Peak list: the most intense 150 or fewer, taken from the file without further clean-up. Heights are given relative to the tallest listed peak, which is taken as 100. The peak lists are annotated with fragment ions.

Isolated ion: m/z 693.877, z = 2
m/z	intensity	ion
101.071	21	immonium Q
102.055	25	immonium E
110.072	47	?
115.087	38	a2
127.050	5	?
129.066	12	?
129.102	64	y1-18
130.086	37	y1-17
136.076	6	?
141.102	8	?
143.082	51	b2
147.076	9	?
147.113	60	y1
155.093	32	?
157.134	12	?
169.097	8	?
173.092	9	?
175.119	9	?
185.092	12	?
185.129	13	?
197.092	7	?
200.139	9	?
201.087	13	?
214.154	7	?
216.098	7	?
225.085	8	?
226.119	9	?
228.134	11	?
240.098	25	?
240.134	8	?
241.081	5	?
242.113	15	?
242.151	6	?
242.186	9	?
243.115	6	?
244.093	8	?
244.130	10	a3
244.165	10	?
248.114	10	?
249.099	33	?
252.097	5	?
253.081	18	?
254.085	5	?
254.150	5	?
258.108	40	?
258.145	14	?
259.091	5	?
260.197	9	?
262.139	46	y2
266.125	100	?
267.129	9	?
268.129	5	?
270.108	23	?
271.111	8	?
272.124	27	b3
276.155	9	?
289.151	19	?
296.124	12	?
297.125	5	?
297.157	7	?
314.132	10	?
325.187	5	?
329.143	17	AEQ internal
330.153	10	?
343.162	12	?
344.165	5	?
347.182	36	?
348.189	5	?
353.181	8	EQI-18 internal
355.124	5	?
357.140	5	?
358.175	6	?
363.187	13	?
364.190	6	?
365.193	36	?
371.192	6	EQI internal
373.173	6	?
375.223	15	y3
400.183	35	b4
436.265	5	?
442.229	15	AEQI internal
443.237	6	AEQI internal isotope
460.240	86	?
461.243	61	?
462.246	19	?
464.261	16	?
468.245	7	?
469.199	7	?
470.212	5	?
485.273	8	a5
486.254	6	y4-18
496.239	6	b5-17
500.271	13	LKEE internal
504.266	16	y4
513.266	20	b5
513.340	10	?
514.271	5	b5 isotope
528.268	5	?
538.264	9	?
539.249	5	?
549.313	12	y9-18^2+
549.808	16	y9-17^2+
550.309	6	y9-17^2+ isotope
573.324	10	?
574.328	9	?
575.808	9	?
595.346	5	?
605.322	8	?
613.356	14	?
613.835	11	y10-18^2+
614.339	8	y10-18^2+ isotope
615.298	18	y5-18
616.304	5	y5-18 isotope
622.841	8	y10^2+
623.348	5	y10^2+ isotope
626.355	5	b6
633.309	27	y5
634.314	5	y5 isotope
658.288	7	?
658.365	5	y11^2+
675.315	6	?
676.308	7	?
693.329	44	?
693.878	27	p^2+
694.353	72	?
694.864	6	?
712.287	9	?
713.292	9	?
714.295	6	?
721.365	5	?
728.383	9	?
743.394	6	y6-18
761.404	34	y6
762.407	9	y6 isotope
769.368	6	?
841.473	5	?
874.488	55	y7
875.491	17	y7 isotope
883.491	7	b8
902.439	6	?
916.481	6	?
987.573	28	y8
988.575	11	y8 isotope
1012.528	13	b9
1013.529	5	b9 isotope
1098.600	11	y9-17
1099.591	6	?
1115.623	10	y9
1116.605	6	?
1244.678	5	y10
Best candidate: AAEQILKEEIDK (prob. 99%)
Share of listed intensity explained: 41% | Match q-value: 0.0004 | Order not shown by the fragments: none

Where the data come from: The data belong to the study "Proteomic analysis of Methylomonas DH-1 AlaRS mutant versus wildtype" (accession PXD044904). The sample was taken from Methylomonas sp. Recorded for this sample: strain: DH-1; material: cells; medium: nitrate mineral salts medium with 20% methane. Cleaved with trypsin. Spectra were acquired by HCD fragmentation; the instrument was Q Exactive Plus.